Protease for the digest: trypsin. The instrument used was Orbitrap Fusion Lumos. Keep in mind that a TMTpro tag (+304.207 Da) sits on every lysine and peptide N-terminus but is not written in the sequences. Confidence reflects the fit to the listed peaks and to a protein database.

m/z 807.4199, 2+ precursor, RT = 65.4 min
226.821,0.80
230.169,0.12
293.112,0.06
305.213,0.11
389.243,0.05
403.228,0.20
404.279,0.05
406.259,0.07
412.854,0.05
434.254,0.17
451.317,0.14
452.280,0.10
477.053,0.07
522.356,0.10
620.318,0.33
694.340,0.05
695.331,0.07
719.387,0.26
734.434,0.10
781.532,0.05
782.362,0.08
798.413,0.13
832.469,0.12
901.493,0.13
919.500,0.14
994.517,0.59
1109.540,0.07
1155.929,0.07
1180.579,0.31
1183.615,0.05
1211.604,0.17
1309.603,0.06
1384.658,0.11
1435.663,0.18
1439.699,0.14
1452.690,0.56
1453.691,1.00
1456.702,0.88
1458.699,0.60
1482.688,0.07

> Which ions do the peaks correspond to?
- 403.228: y(3) +IDR
- 695.331: y(5) +YE
- 782.362: y(6) +S
- 994.517: y(8) +VL
- 1109.540: y(9) +D
- 1180.579: y(10) +A
- 434.254: b(1) +E
- 620.318: b(3) +AD
- 719.387: b(4) +V
- 832.469: b(5) +L
- 919.500: b(6) +S
- 1211.604: b(8) +YE
- 901.493: b(6)-H2O
- 406.259: a(1)
- 1183.615: a(8)
- 798.413: prec-H2O++
- 305.213: cleaved tag

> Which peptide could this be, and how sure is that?
EADVLSYEIDR, firm